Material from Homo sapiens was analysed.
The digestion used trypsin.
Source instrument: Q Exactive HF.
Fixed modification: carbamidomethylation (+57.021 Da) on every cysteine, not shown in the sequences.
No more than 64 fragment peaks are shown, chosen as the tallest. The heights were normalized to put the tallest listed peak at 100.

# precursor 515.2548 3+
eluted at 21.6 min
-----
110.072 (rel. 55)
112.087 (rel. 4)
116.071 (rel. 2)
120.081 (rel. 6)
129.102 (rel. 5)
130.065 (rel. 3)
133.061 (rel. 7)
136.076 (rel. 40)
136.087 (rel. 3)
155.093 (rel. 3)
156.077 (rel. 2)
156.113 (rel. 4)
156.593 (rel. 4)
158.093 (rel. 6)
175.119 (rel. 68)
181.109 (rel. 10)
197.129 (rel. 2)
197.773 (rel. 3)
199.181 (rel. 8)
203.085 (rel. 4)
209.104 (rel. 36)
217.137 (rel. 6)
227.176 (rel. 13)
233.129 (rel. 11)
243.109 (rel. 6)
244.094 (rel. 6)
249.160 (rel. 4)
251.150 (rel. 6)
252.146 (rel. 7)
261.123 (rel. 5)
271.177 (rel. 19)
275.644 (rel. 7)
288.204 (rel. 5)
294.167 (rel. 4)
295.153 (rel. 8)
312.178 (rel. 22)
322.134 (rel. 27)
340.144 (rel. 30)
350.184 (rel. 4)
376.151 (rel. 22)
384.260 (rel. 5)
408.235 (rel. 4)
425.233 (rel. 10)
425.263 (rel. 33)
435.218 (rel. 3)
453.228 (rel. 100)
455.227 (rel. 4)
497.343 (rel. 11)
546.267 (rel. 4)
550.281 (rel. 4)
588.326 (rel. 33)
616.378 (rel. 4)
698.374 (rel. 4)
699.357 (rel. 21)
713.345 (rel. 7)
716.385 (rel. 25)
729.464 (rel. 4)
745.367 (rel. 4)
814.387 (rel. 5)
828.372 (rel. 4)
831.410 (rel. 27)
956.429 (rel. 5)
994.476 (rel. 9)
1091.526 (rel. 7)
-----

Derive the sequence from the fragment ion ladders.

Converting the precursor at m/z 515.2548 (3+) to neutral mass gives 1542.743 Da.

From the C-terminus, the y series, with water plus one proton (19.018) as its origin:
y1 175.119: +156.101 = R
y2 312.178: +137.059 = H
y3 425.263: +113.085 = L/I
y4 588.326: +163.063 = Y
y5 716.385: +128.059 = Q
y6 831.410: +115.025 = D
y7 994.476: +163.066 = Y
y8 1091.526: +97.050 = P
Between the last y ion and the whole peptide (MH+): 452.22 = a gap of unknown composition

b ions, from the N-terminus, starting at a proton (1.007):
b2 209.104: +208.097 = perhaps A + H (order unknown)
b3 340.144: +131.040 = M
b4 453.228: +113.084 = L/I
b5 550.281: +97.053 = P
b6 713.345: +163.064 = Y
b7 828.372: +115.027 = D
b8 956.429: +128.057 = Q

So far the sequence reads [208.097 Da]MLPYDQYLHR, with masses in place of the unread parts. Any L could be I.

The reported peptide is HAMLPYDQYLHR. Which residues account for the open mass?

HA weighs 208.096, for the gap of 208.097.
The peptide's calculated mass is 1542.740 Da.

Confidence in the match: high
Matched peaks:
| m/z | ion |
|---|---|
| 110.072 | Imm-H |
| 112.087 | Imm-R-NH3 |
| 136.076 | Imm-Y |
| 156.593 | y2++ |
| 158.093 | y1-NH3 |
| 175.119 | y1 |
| 181.109 | a2 |
| 203.085 | int. AM |
| 209.104 | b2 |
| 233.129 | int. PY-CO |
| 244.094 | int. DQ |
| 251.150 | int. LH |
| 261.123 | int. PY |
| 275.644 | b5++ |
| 294.167 | y2-H2O |
| 295.153 | y2-NH3 |
| 312.178 | y2 |
| 322.134 | b3-H2O |
| 340.144 | b3 |
| 350.184 | y5-NH3++ |
| 376.151 | int. PYD |
| 408.235 | y3-NH3 |
| 425.233 | a4 |
| 425.263 | y3 |
| 435.218 | b4-H2O |
| 453.228 | b4 |
| 546.267 | y8++ |
| 550.281 | b5 |
| 588.326 | y4 |
| 699.357 | y5-NH3 |
| 713.345 | b6 |
| 716.385 | y5 |
| 814.387 | y6-NH3 |
| 828.372 | b7 |
| 831.410 | y6 |
| 956.429 | b8 |
| 994.476 | y7 |
| 1091.526 | y8 |